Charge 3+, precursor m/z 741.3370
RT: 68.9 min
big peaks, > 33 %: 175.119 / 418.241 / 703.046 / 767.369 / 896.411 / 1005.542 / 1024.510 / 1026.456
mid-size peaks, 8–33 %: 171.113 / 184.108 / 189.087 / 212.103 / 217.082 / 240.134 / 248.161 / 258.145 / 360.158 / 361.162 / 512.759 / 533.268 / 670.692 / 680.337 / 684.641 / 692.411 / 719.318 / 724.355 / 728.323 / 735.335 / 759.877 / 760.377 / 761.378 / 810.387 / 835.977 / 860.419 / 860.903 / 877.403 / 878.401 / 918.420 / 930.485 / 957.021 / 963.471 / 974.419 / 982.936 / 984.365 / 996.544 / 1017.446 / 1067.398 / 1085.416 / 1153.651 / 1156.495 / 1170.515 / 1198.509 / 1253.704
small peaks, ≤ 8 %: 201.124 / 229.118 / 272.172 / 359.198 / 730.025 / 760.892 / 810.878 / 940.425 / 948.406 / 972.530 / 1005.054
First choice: GLSEDTTEETLKESFDGSVR with a sodium ion in place of a proton (+21.982 Da) (unlocalised), highly likely
From protein: Nucleolin (NCL, P19338)
Location: 578-597
Organism: Homo sapiens
Measured neutral mass: 2220.989 Da
Fragment assignments: 171.113 b2, 175.119 y1, 189.087 int SE-CO, 201.124 int LS, 217.082 int SE, 240.134 b3-H2O, 258.145 b3, 418.241 y4, 512.759 y9^2, 533.268 y5, 680.337 y6, 684.641 y18^3, 719.318 b13-H2O^2, 728.323 b13^2, 735.335 precursor-H2O^3, 767.369 y7, 810.387 y14^2, 860.903 y15^2, 878.401 y8-H2O, 896.411 y8, 918.420 y16^2, 974.419 y17-NH3^2, 982.936 y17^2, 1017.446 y18-H2O^2, 1024.510 y9, 1026.456 y18^2, 1085.416 b10, 1170.515 a11, 1198.509 b11

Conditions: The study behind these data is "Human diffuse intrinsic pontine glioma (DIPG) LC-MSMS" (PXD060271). The sample originates from Homo sapiens. enzyme=trypsin. The instrument in this experiment was Q Exactive HF; ions were fragmented by HCD.